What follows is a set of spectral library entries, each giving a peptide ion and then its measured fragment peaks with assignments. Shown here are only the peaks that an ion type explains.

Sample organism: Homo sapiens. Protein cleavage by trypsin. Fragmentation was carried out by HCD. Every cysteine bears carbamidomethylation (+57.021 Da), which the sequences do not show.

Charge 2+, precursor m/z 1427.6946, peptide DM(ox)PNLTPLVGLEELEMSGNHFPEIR
175.119,10.12 "y1"
184.109,5.58 "internal PN-28"
212.103,46.56 "internal PN"
263.070,33.63 "b2"
288.203,28.59 "y2"
325.188,36.59 "internal PNL"
426.237,46.01 "internal PNLT"
474.164,24.86 "b4"
514.299,100.00 "y4"
523.255,10.77 "b5-64"
587.252,29.75 "b5"
624.299,24.34 "b6-64"
661.366,44.89 "y5"
670.284,23.74 "b6-18"
671.277,10.98 "b6-17"
688.299,36.26 "b6"
798.424,9.45 "y6"
969.500,11.47 "y8"
979.499,7.08 "b9-18"
1056.524,10.36 "y9"
1084.052,45.08 "y19^2+"
1084.548,77.54 "y19^2+ isotope"
1134.565,24.34 "y20^2+"
1187.556,27.37 "y10"
1296.658,32.91 "b12"
1316.593,9.54 "y11"
1395.691,33.97 "parent-64^2+"
1418.713,19.43 "parent-18^2+"
1419.197,25.17 "parent-17^2+"
1558.736,21.62 "y13"
1857.867,51.17 "y16"
2167.098,75.70 "y19"
Conf.: 0.99

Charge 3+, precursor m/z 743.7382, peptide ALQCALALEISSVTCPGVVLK
101.071,29.67 "Imm-Q"
102.055,28.93 "Imm-E"
129.102,48.15 "y1-18"
130.086,24.26 "y1-17"
147.113,36.57 "y1"
157.133,37.50 "a2"
185.128,26.40 "b2"
254.149,17.98 "internal PGV"
260.196,25.52 "y2"
353.218,24.07 "internal PGVV"
359.265,25.61 "y3"
416.199,14.42 "internal CALA"
527.232,17.09 "b5-17"
544.253,17.24 "b5"
612.408,100.00 "y6"
657.339,32.11 "b6"
728.375,47.92 "b7"
772.439,39.60 "y7"
841.462,26.85 "b8"
873.486,98.29 "y8"
970.504,43.95 "b9"
972.550,31.05 "y9"
1059.589,29.67 "y10"
1146.618,38.11 "y11"
Conf.: 0.99

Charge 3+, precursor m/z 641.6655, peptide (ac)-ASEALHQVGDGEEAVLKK
101.071,19.27 "Imm-Q"
102.055,35.91 "Imm-E"
110.072,33.91 "Imm-H"
114.055,35.86 "b1"
129.102,100.00 "y1-18"
130.086,17.86 "y1-17"
147.113,36.65 "y1"
183.076,12.81 "b2-18"
187.071,15.45 "internal GE"
189.087,19.35 "internal SE-28"
199.071,19.62 "internal SE-18"
201.087,28.93 "b2"
217.082,32.28 "internal SE"
242.186,23.47 "internal LK"
251.150,13.53 "internal LH"
266.125,13.85 "internal HQ"
275.207,27.47 "y2"
288.119,15.66 "internal SEA"
312.118,31.96 "b3-18"
330.129,27.12 "b3"
335.218,10.55 "y6-18^2+"
381.182,12.57 "b7-18^2+"
388.291,30.64 "y3"
401.165,25.42 "b4"
437.255,17.05 "y8^2+"
450.243,13.22 "internal ALHQ"
487.359,17.41 "y4"
558.396,27.98 "y5"
603.984,10.75 "y17^3+"
651.309,15.09 "b6"
687.439,36.52 "y6"
705.372,43.14 "y13^2+"
779.368,35.03 "b7"
797.432,29.74 "y15^2+"
873.503,29.71 "y8"
878.440,19.08 "b8"
905.471,35.21 "y17^2+"
988.535,13.20 "y9"
1045.551,45.70 "y10"
1144.618,19.32 "y11"
Conf.: 0.99

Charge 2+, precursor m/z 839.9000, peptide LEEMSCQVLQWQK
101.071,20.13 "Imm-Q"
129.102,100.00 "y1-18"
130.086,22.67 "y1-17"
147.113,40.58 "y1"
159.091,37.06 "Imm-W"
215.139,62.65 "a2"
243.134,91.70 "b2"
257.161,12.55 "y2-18"
258.144,25.12 "y2-17"
275.171,16.46 "y2"
372.176,40.89 "b3"
461.251,53.42 "y3"
572.282,17.10 "y4-17"
589.309,29.83 "y4"
702.392,45.83 "y5"
801.455,18.33 "y6"
929.507,16.87 "y7"
1089.557,25.05 "y8"
1176.579,46.26 "y9"
Conf.: 0.99